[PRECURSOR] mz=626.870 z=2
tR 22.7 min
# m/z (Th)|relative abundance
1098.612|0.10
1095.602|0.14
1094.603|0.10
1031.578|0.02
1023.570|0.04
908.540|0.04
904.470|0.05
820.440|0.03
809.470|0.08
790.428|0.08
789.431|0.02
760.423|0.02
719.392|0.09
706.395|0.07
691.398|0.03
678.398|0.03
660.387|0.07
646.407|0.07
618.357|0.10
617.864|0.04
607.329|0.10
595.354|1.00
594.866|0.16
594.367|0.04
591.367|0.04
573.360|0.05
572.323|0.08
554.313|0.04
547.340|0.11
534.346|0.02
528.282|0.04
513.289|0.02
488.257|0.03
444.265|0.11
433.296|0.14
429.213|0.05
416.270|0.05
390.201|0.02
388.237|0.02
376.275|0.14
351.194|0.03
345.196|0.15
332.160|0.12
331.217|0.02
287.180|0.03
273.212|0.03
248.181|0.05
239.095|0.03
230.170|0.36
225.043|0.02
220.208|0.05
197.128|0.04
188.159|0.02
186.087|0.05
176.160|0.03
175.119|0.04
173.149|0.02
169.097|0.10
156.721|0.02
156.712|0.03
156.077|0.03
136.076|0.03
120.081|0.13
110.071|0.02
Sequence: (+229.16)-DVYVNGK(+229.16)
How sure: 99%
Modified residues: a TMT 6/10/11-plex tag on the N-terminus and a TMT 6/10/11-plex tag on K7
Molecular formula: C51[13C]8H95N11[15N]2O16
Matched intensity: 33%
Bonds covered: 6 of 6
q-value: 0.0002
From protein: Signal peptidase I (lepB, A0A6P1ZBY3)
Residues: 111-117
Organism: Oceanidesulfovibrio marinus
Order not fixed by the main ion series: none
Identified fragments:
ion	m/z
y1	376.275
y2	433.296
y3	547.340
y4	646.407
y5	809.470
y6	908.540
b1	345.196
b2	444.265
b3	607.329
b4	706.395
b5	820.440
a2	416.270
a4	678.398
precursor-H2O²⁺	617.864
precursor-NH3²⁺	618.357
Y immonium	136.076
intact tag	230.170

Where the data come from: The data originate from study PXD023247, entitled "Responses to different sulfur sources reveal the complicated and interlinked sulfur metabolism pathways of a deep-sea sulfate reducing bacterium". Sample organism: Oceanidesulfovibrio marinus. The sample: run type: fraction series; strain: CS1; material: cells. The protein sample was treated with trypsin for digestion. Measured on Q Exactive Plus (HCD).